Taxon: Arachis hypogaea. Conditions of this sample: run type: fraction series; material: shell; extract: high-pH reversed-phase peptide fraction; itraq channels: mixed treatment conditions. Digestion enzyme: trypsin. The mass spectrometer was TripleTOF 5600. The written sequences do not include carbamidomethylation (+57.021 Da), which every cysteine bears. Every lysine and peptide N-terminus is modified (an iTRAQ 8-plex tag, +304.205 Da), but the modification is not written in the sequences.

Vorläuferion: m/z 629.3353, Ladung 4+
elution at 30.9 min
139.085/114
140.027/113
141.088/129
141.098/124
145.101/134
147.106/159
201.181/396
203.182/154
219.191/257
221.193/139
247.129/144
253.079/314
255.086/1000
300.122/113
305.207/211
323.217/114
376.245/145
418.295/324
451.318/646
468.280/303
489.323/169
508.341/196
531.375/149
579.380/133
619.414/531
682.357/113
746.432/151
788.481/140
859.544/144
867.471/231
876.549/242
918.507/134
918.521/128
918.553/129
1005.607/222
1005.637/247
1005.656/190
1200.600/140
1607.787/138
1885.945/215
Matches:
1) YVDANFEGPSLVPSDPAK (0.90)
PTMs: only the fixed ones
Molecular formula: C100[13C]14H176N26[15N]2O35
Precursor mass error: -5.7 ppm
Backbone bonds with an ion: 6 of 17
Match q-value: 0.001
Fragment annotation:
451.318 y1
619.414 y3
918.521 y6
468.280 b1
867.471 b5
1200.600 b8